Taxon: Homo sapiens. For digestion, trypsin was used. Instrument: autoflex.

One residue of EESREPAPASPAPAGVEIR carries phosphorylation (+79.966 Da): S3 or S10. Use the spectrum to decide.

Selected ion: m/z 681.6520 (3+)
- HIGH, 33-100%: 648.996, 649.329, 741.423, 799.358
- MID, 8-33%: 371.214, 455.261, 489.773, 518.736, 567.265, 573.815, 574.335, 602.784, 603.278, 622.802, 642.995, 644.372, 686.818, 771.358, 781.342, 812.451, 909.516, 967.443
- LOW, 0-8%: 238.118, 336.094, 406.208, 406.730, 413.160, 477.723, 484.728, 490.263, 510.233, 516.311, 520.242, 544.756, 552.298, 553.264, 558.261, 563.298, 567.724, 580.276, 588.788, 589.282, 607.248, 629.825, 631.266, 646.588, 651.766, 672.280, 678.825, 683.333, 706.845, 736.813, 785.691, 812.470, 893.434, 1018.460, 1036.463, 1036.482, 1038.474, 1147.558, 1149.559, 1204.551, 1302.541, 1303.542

A fit to y12++ at 622.802, b7 at 799.358 and b9 at 967.443 is obtained with S10 and not with S3. The peptide is EESREPAPAS(ph)PAPAGVEIR, with the modification on S10.

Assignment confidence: high
Identified fragments:
516.311  y4
644.372  y6 +AG
741.423  y7 +P
371.214  y7++
812.470  y8 +A
406.730  y8++
909.516  y9 +P
455.261  y9++
1147.558  y11 +AS(ph)
622.802  y12++ +P
706.845  y14++ +PA
771.358  y15++ +E
631.266  b5
799.358  b7 +PA
967.443  b9 +PA
567.724  b10++ +S(ph)
1302.541  b12 +PA
651.766  b12++
489.773  y10-H3PO4++
573.815  y12-H3PO4++
649.329  y13-H2O++
781.342  b7-H2O
1036.463  b10-H3PO4
518.736  b10-H3PO4++
567.265  b11-H3PO4++
607.248  b11-H2O++
1204.551  b12-H3PO4
602.784  b12-H3PO4++
686.818  b14-H3PO4++
648.996  p-H3PO4+++
336.094  int. PAS(ph)
1303.542  b12 M+1